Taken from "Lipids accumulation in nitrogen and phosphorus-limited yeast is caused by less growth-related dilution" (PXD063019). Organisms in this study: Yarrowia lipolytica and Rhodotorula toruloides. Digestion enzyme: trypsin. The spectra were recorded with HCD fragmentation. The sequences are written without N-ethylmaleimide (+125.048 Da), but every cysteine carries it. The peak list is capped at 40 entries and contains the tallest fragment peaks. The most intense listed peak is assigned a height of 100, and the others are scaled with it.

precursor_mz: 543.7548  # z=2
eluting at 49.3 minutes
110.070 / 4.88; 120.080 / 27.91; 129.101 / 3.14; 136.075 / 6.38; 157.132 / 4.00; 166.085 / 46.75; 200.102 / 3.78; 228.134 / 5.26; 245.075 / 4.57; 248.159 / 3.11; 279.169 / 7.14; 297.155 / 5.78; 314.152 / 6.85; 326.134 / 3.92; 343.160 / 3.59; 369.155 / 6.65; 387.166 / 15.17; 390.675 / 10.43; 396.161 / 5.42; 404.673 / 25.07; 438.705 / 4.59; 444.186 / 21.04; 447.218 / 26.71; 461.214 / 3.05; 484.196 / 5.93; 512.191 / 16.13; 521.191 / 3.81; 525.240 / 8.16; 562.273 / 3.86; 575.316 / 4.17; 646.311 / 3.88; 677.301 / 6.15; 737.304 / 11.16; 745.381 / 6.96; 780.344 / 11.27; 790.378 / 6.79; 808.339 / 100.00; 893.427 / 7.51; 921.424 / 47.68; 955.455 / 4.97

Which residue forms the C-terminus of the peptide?
Phenylalanine, written F.

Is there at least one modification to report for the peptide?
No, nothing to report.

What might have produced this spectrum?
MDQHPQAIF [98%]

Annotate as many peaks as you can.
[(166.085, "y1"), (279.169, "y2"), (575.316, "y5"), (955.455, "y8"), (512.191, "b4"), (737.304, "b6"), (369.155, "b6++"), (808.339, "b7"), (404.673, "b7++"), (921.424, "b8"), (461.214, "b8++"), (396.161, "b7-NH3++"), (484.196, "a4"), (780.344, "a7"), (893.427, "a8"), (200.102, "internal QA"), (297.155, "internal PQA"), (110.070, "immonium H"), (120.080, "immonium F")]

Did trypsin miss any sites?
Missed sites: 0.

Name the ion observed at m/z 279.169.
That's y2 at m/z 279.169, in other words the last 2 residues (IF), charge 1+.